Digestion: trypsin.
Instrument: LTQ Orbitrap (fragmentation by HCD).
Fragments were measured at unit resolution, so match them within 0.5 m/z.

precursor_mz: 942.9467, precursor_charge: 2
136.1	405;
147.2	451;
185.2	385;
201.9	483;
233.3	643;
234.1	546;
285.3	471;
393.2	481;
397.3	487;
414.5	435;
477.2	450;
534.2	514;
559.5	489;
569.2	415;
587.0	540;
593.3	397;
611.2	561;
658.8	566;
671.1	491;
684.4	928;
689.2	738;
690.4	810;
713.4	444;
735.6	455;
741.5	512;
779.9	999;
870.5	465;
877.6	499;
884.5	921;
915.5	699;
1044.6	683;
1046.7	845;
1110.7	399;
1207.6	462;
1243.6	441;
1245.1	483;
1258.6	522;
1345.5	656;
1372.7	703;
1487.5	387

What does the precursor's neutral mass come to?
From (m/z − 1.00728) × 2 we get 1883.879 Da.

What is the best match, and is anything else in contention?
VQGLDEAQEFYELESK
Probability correct: 99%
Not ruled out: nothing close

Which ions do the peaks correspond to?
mz,ion
147.2,y1+ +K
915.5,y7+
1044.6,y8+ +E
587.0,y9++ +Q
1243.6,y10+ +A
1372.7,y11+ +E
1487.5,y12+ +D
285.3,b3+ +VQG
713.4,b7+
136.1,imm. Y

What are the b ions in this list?
b3 and b7.

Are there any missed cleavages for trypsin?
It has none.

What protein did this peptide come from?
FERM, ARHGEF and pleckstrin domain-containing protein 2 (farp2, A0A8M3ATD1), residues 55 to 70.

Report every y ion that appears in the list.
y1, y7, y8, y9, y10, y11 and y12.